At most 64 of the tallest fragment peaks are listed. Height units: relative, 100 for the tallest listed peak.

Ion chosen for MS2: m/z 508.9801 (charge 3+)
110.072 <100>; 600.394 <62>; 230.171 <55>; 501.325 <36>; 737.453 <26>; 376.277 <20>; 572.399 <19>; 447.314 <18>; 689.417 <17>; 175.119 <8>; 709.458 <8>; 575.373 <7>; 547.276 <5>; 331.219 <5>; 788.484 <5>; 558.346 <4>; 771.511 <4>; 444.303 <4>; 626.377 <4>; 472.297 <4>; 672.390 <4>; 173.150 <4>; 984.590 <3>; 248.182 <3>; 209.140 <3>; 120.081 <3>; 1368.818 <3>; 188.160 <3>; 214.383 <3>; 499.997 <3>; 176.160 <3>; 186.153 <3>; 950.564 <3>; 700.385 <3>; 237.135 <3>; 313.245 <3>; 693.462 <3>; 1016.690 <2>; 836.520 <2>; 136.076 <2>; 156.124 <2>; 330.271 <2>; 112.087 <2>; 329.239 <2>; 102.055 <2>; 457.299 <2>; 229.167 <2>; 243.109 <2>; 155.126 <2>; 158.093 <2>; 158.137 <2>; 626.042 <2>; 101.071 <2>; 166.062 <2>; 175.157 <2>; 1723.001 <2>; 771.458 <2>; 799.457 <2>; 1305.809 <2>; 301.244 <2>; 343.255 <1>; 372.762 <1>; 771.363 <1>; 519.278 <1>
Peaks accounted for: Imm-Q 101.071 | Imm-H 110.072 | int VH-CO 209.140 | cleaved tag 230.171 | int VH 237.135 | int NQ 243.109 | b1 331.219 | y1 376.277 | b2 444.303 | y2 447.314 | b3 501.325 | y3-NH3 558.346 | a4 572.399 | y3 575.373 | b4 600.394 | y4-NH3 672.390 | y4 689.417 | a5 709.458 | b5 737.453 | y5-NH3 771.458 | y5 788.484 | b6 836.520 | b7 950.564
Putative peptide: (+229.16)-TLGVHVNQAK(+229.16)
Confidence: 99%
Mods: a TMT 6/10/11-plex tag on the N-terminus and a TMT 6/10/11-plex tag on K10
Molecular formula: C62[13C]8H119N17[15N]2O18
Calculated mass: 1523.9190 Da
Error: -0.3 ppm
Share of listed intensity explained: 80%
Backbone bonds with an ion: 9 of 9
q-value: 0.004
Protein: DNA polymerase delta subunit 3 (POLD3, Q15054)
Location: 29-38
Protein's organism: Homo sapiens
Neutral mass: 1523.918 Da
Order not fixed by the main ion series: none

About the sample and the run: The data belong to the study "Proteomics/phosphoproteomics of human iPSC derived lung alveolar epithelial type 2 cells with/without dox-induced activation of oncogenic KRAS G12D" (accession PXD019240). Origin (species): Homo sapiens. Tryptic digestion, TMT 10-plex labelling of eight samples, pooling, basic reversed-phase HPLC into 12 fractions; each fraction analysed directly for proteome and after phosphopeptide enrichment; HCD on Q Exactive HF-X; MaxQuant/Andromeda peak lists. Conditions of this sample: strain: iPSC line with NKX2-1 GFP and SFTPC tdTomato reporters; material: iPSC-derived alveolar epithelial type 2 cells; genotype: doxycycline-inducible KRAS G12D in AAVS1; extract: whole proteome; tmt mix: doxycycline vs vehicle. The protease used was trypsin. MS/MS acquired on Q Exactive HF-X. Where isotope peaks gave a fragment's charge, it was converted to its singly charged m/z.